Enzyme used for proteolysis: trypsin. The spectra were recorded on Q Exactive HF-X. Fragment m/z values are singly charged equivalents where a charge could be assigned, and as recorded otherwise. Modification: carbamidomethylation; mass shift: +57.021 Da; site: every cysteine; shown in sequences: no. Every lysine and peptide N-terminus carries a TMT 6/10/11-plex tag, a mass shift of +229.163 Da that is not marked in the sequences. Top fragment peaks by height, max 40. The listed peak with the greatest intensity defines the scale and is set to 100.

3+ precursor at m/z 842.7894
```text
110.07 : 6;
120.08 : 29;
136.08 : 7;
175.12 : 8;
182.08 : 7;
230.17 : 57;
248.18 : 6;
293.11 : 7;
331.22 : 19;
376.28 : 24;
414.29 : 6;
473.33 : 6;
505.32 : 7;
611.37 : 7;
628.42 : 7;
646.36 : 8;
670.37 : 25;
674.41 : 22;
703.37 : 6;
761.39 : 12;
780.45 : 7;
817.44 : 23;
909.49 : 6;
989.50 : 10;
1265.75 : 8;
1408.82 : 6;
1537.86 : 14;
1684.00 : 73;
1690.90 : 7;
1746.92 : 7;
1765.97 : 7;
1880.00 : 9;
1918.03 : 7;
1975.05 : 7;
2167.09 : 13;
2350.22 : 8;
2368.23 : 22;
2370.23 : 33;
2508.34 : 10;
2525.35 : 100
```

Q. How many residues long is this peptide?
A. Residues: 16.

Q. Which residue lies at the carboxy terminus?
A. Lysine (K).

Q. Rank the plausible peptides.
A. TLSDDLDEAAKEFQEK (confidence 99%)

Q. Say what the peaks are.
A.
* 376.28 = y1
* 505.32 = y2
* 780.45 = y4
* 909.49 = y5
* 1408.82 = y8
* 1537.86 = y9
* 1765.97 = y11
* 331.22 = b1
* 646.36 = b4
* 761.39 = b5
* 989.50 = b7
* 1746.92 = b12
* 120.08 = immonium F
* 230.17 = cleaved tag